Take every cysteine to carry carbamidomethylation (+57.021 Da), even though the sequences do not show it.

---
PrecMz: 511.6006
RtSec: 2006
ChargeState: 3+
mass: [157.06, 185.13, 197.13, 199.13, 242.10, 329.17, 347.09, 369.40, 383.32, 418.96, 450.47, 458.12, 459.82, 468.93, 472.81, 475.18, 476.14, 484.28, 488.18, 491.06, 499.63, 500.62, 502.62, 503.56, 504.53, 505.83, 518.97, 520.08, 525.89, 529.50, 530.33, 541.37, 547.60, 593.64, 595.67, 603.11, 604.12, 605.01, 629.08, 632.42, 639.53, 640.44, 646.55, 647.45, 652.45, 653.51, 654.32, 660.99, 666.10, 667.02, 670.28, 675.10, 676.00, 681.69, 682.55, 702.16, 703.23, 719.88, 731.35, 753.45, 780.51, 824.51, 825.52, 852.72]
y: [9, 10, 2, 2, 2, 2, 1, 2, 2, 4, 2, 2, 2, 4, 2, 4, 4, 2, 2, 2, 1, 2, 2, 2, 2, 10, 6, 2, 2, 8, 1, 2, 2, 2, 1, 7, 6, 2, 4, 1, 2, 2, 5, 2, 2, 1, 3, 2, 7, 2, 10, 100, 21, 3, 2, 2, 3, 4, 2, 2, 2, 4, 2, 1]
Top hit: AIGSFLENDRSPAR
Assignment confidence: confident
Molecular formula: C65H105N21O22 | Monoisotopic mass: 1531.7743 Da | Mass error: +3.7 ppm | Explained intensity: 50% | Bonds covered: 5 of 13 | Protein: Isocitrate dehydrogenase [NADP] (H641_08677, U1EUH2) | Observed mass: 1531.780 Da | Residues the ladder does not order: A1-I2, E7-R14
Labelled peaks: 157.06 a2 or y1-H2O; 185.13 b2; 472.81 y8 2+; 476.14 b5; 505.83 p-H2O 3+; 529.50 y9 2+; 603.11 y10 2+; 646.55 y11 2+; 675.10 y12 2+

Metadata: Sampled organism(s): Cutibacterium granulosum DSM 20700. Proteins were proteolysed with trypsin. The instrument was Orbitrap Fusion Lumos, and the fragmentation method was CID. Fragment masses are of low resolution, good to about 0.5 m/z.